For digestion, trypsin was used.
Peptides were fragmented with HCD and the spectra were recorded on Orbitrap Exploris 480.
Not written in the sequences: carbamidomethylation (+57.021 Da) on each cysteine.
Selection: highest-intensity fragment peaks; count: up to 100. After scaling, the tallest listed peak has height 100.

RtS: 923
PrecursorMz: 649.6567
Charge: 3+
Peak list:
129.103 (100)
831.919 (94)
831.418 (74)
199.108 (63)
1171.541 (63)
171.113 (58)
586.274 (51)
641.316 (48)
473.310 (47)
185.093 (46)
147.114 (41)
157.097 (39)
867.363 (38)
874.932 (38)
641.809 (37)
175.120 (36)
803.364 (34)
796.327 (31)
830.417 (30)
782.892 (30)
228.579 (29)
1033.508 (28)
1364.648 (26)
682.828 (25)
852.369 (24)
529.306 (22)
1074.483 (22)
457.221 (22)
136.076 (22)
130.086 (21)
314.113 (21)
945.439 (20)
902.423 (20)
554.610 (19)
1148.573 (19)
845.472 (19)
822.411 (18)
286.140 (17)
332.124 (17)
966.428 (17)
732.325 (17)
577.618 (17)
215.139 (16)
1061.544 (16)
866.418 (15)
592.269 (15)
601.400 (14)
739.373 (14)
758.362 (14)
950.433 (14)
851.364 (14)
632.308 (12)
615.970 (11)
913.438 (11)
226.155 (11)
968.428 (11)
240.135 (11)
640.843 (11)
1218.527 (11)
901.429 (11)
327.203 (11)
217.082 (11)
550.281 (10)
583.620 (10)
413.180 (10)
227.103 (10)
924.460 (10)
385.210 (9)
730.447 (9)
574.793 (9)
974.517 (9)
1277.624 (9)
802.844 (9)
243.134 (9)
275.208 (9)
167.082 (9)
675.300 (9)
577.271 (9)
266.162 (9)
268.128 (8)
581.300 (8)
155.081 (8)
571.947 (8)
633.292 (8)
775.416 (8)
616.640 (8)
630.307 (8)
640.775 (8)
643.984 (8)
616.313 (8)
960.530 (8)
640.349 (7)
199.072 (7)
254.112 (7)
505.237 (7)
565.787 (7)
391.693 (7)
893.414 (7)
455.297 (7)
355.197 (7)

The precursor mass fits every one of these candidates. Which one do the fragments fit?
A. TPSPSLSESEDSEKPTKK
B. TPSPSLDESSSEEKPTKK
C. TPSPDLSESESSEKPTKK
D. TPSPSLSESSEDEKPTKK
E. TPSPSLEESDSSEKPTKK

Answer: D (TPSPSLSESSEDEKPTKK). Per candidate, the matched b and y ions number 17 for A, 13 for B, 10 for C, 19 for D and 13 for E.

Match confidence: 99%
Interpreted peaks: 147.114: y1, 275.208: y2, 473.310: y4, 601.400: y5, 730.447: y6, 845.472: y7, 974.517: y8, 1061.544: y9, 1148.573: y10, 574.793: y10(2+), 1277.624: y11, 1364.648: y12, 682.828: y12(2+), 739.373: y13(2+), 782.892: y14(2+), 831.418: y15(2+), 554.610: y15(3+), 874.932: y16(2+), 583.620: y16(3+), 615.970: y17(3+), 199.108: b2, 286.140: b3, 129.103: y1-H2O, 130.086: y1-NH3, 455.297: y4-H2O, 565.787: y10-H2O(2+), 630.307: y11-H2O(2+), 822.411: y15-H2O(2+), 866.418: y16-NH3(2+), 268.128: b3-H2O, 171.113: a2, 643.984: precursor-NH3(3+), 327.203: internal KPT, 355.197: internal EKP, 385.210: internal SPSL, 831.919: y15(2+)+i